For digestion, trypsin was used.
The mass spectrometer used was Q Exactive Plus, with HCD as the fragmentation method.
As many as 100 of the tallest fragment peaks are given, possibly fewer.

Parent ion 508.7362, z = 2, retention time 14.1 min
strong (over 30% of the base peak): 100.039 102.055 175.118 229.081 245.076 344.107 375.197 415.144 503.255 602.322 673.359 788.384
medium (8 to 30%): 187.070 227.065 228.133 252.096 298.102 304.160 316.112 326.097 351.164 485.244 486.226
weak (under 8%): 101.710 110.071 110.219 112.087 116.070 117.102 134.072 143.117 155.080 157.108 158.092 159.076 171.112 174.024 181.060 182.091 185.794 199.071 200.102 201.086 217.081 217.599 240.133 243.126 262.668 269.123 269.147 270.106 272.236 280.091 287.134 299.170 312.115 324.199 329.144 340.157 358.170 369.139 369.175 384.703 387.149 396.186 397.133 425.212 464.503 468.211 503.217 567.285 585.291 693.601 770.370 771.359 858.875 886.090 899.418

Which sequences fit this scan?
[+42.0106]-GEDAVQAER (secure)

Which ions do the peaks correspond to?
b1 = 100.039; imm(E) = 102.055; imm(R-NH3) = 112.087; internal AV-CO = 143.117; y1-H2O = 157.108; y1-NH3 = 158.092; internal DA-CO = 159.076; internal AV = 171.112; y1 = 175.118; internal DA = 187.070; internal QA = 200.102; a2 = 201.086; internal ED-CO = 217.081; internal ED-H2O = 227.065; internal VQ = 228.133; b2 = 229.081; y4-H2O(2+) = 243.126; internal ED = 245.076; y2-NH3 = 287.134; internal AVQ = 299.170; y2 = 304.160; a3 = 316.112; b3-H2O = 326.097; internal QAE = 329.144; b3 = 344.107; y3-NH3 = 358.170; y3 = 375.197; a4 = 387.149; b4-H2O = 397.133; b4 = 415.144; y4-H2O = 485.244; y4-NH3 = 486.226; y4 = 503.255; y5-NH3 = 585.291; y5 = 602.322; y6 = 673.359; y7-H2O = 770.370; y7-NH3 = 771.359; y7 = 788.384; y8-H2O = 899.418

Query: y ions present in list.
y1, y2, y3, y4, y5, y6 and y7.

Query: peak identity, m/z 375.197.
For m/z 375.197, the assignment is y3: the last 3 residues (AER), charge 1+.

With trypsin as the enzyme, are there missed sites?
Missed cleavages: none.